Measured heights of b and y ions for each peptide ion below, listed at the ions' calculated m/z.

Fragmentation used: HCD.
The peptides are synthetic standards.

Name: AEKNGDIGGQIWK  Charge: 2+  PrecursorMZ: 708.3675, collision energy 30
147.113 = 25 <y1>; 201.087 = 11 <b2>;
329.182 = 6 <b3>; 333.192 = 63 <y2>;
443.225 = 26 <b4>; 446.276 = 15 <y3>;
485.733 = 5 <b10(2+)>; 500.246 = 7 <b5>;
542.275 = 6 <b11(2+)>; 574.335 = 3 <y4>;
608.328 = 100 <y11(2+)>; 615.273 = 18 <b6>;
631.356 = 10 <y5>; 635.315 = 3 <b12(2+)>;
672.849 = 15 <y12(2+)>; 688.378 = 51 <y6>;
728.357 = 10 <b7>; 785.379 = 3 <b8>;
801.462 = 41 <y7>; 842.400 = 2 <b9>;
916.489 = 15 <y8>; 970.459 = 14 <b10>;
973.510 = 52 <y9>; 1083.543 = 21 <b11>;
1087.553 = 78 <y10>; 1215.648 = 11 <y11>;
1269.622 = 4 <b12>

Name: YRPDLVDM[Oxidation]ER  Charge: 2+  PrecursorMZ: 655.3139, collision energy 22
175.119 = 28 <y1>; 320.172 = 48 <b2>;
451.197 = 90 <y3>; 495.732 = 9 <y8(2+)>;
532.251 = 100 <b4>; 778.376 = 70 <y6>;
859.431 = 78 <b7>; 893.403 = 11 <y7>;
990.456 = 75 <y8>; 1135.509 = 30 <b9>

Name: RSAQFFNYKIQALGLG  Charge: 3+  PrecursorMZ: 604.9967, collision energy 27
189.123 = 26 <y2>; 246.145 = 12 <y3>;
295.656 = 3 <b5(2+)>; 315.178 = 4 <b3>;
359.229 = 4 <y4>; 369.190 = 5 <b6(2+)>;
430.266 = 3 <y5>; 443.236 = 26 <b4>;
590.305 = 38 <b5>; 628.333 = 9 <b10(2+)>;
692.362 = 22 <b11(2+)>; 727.881 = 62 <b12(2+)>;
737.373 = 26 <b6>; 784.423 = 18 <b13(2+)>;
785.425 = 5 <y14(2+)>; 812.933 = 100 <b14(2+)>;
851.416 = 22 <b7>; 962.567 = 3 <y9>;
1014.479 = 36 <b8>; 1076.610 = 5 <y10>;
1142.574 = 4 <b9>

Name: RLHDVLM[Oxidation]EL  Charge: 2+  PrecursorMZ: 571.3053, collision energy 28
132.102 = 7 <y1>; 261.145 = 4 <y2>;
261.643 = 7 <b4(2+)>; 270.192 = 5 <b2>;
311.177 = 18 <b5(2+)>; 367.719 = 37 <b6(2+)>;
407.251 = 14 <b3>; 408.180 = 26 <y3>;
441.237 = 100 <b7(2+)>; 505.758 = 80 <b8(2+)>;
521.264 = 9 <y4>; 522.278 = 36 <b4>;
621.347 = 48 <b5>; 734.431 = 78 <b6>;
872.418 = 3 <y7>; 881.466 = 43 <b7>;
1010.509 = 11 <b8>

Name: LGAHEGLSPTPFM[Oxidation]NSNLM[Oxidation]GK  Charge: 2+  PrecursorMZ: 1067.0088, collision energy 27
204.134 = 11 <y2>; 351.170 = 30 <y3>;
379.209 = 30 <b4>; 508.251 = 54 <b5>;
565.273 = 25 <b6>; 665.329 = 13 <y6>;
678.357 = 73 <b7>; 765.389 = 100 <b8>;
946.438 = 31 <y17(2+)>; 963.489 = 51 <b10>;
965.445 = 16 <b18(2+)>; 981.956 = 17 <y18(2+)>;
993.956 = 11 <b19(2+)>; 1170.528 = 56 <y10>;
1207.611 = 13 <b12>; 1368.629 = 74 <y12>;
1455.661 = 52 <y13>; 1625.766 = 24 <y15>;
1782.848 = 9 <b17>

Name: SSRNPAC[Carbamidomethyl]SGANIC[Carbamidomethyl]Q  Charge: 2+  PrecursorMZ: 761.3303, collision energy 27
147.076 = 23 <y1>; 307.107 = 100 <y2>;
331.172 = 6 <b3>; 420.191 = 9 <y3>;
445.215 = 16 <b4>; 459.198 = 4 <b9(2+)>;
494.717 = 8 <b10(2+)>; 534.234 = 6 <y4>;
542.268 = 2 <b5>; 551.738 = 26 <b11(2+)>;
605.271 = 1 <y5>; 608.280 = 30 <b12(2+)>;
613.305 = 20 <b6>; 662.293 = 4 <y6>;
674.298 = 2 <y12(2+)>; 688.296 = 8 <b13(2+)>;
749.325 = 6 <y7>; 773.336 = 21 <b7>;
860.368 = 10 <b8>; 909.355 = 5 <y8>;
917.389 = 5 <b9>; 988.427 = 20 <b10>;
1077.445 = 7 <y10>; 1102.469 = 34 <b11>;
1215.553 = 69 <b12>; 1347.589 = 2 <y12>;
1375.584 = 15 <b13>

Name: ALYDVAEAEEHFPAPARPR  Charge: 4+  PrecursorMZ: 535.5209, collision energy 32
175.119 = 4 <y1>; 185.128 = 23 <b2>;
272.172 = 3 <y2>; 298.685 = 3 <y5(2+)>;
348.192 = 1 <b3>; 382.730 = 11 <y7(2+)>;
436.227 = 2 <y11(3+)>; 456.264 = 11 <y8(2+)>;
459.906 = 11 <y12(3+)>; 463.219 = 2 <b4>;
502.920 = 5 <y13(3+)>; 524.794 = 16 <y9(2+)>;
526.599 = 31 <y14(3+)>; 559.622 = 21 <y15(3+)>;
589.315 = 15 <y10(2+)>; 596.363 = 3 <y5>;
597.964 = 12 <y16(3+)>; 652.318 = 8 <y17(3+)>;
653.836 = 21 <y11(2+)>; 689.355 = 54 <y12(2+)>;
753.876 = 46 <y13(2+)>; 764.453 = 11 <y7>;
789.395 = 100 <y14(2+)>; 838.929 = 32 <y15(2+)>;
896.442 = 24 <y16(2+)>; 911.521 = 3 <y8>

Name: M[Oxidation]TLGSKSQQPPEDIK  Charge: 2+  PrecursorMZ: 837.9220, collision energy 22
147.113 = 10 <y1>; 249.090 = 10 <b2>;
260.197 = 81 <y2>; 375.224 = 12 <y3>;
634.323 = 11 <b6>; 698.372 = 100 <y6>;
708.327 = 14 <b13(2+)>; 713.880 = 16 <y13(2+)>;
764.869 = 18 <b14(2+)>; 849.413 = 10 <b8>;
954.489 = 10 <y8>; 977.472 = 68 <b9>;
1041.521 = 18 <y9>; 1300.620 = 12 <b12>;
1313.670 = 14 <y12>; 1415.647 = 57 <b13>